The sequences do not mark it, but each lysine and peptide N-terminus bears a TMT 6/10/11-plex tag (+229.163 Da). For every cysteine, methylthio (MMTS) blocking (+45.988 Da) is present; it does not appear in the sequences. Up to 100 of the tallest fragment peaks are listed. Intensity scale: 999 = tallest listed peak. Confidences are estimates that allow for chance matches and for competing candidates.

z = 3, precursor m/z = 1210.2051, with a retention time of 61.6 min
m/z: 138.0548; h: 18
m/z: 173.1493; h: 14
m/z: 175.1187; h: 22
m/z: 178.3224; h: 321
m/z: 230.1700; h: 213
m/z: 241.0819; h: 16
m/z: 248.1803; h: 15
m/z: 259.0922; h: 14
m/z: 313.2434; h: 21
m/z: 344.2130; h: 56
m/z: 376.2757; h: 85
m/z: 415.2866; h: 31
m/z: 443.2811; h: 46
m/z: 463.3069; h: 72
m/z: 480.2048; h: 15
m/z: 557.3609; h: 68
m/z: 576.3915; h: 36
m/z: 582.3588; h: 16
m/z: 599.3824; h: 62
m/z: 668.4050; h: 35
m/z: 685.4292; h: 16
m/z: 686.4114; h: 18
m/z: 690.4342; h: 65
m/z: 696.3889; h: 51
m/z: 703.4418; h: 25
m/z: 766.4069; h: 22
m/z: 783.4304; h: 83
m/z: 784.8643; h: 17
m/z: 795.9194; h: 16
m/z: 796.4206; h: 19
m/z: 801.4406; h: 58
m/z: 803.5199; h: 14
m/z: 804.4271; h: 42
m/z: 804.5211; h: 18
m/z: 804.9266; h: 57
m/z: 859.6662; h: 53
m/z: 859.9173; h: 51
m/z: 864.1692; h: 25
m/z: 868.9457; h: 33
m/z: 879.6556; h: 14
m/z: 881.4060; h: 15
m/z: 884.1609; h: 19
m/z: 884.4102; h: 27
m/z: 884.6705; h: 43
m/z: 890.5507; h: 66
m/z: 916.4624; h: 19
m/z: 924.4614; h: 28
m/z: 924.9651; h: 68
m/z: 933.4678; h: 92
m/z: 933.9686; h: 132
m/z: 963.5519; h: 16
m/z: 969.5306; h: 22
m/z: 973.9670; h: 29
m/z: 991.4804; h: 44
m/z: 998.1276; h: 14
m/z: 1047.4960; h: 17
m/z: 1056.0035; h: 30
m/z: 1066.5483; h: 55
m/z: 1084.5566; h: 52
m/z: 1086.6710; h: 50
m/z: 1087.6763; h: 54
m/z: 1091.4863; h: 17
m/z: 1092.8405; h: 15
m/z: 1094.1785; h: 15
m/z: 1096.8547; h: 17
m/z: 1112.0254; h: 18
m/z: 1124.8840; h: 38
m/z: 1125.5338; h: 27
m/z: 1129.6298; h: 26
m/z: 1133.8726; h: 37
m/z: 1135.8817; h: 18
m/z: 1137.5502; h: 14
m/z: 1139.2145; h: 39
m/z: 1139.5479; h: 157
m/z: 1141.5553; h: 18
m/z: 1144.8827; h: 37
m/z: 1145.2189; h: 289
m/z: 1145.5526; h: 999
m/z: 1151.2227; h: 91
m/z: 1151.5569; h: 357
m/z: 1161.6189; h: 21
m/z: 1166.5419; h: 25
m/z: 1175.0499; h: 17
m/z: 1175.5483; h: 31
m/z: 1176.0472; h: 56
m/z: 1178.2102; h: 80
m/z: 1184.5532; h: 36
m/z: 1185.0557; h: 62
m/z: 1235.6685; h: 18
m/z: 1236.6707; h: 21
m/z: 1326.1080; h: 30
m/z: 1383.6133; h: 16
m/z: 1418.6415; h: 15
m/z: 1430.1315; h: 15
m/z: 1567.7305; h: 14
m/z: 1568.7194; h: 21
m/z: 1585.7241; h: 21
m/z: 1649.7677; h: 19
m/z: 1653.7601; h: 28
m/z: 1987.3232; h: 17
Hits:
1. NVRSDVS[+79.9663]DQEEDEES[+79.9663]ERCPVSINLSK (prob. 0.75)
2. NVRS[+79.9663]DVSDQEEDEES[+79.9663]ERCPVSINLSK (prob. 0.20)
Protein: Pericentriolar material 1 protein (Pcm1, Q9R0L6); Position in protein: 1763-1788; Neutral mass: 3627.593 Da
Labelled peaks, taking the likeliest candidate: intact tag 230.17, b1 344.21, y1 376.28, a2 415.29, b2 443.28, y2 463.31, y3 576.39, b3-NH3 582.36, b3 599.38, b4-H2O 668.41, b4 686.41, y4 690.43, y10++ 696.39, b5-H2O 783.43, b5 801.44, y5 803.52, y6 890.55, y14-H3PO4++ 924.46, b7-H3PO4 969.53, b8-H3PO4 1084.56, y8 1086.67, y8 isotope 1087.68, y18-H3PO4++ 1175.05, y18-H3PO4++ isotope 1175.55, y18-H3PO4++ 2nd isotope 1176.05, y9 1235.67, y9 isotope 1236.67, b12-H3PO4 1585.72

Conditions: The sample was obtained from Mus musculus. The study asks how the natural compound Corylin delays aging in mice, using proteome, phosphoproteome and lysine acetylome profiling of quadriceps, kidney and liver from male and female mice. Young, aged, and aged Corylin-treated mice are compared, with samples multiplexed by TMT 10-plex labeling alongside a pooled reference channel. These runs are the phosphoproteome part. Peptides were produced with trypsin as the protease. Data acquired on Orbitrap Fusion Lumos.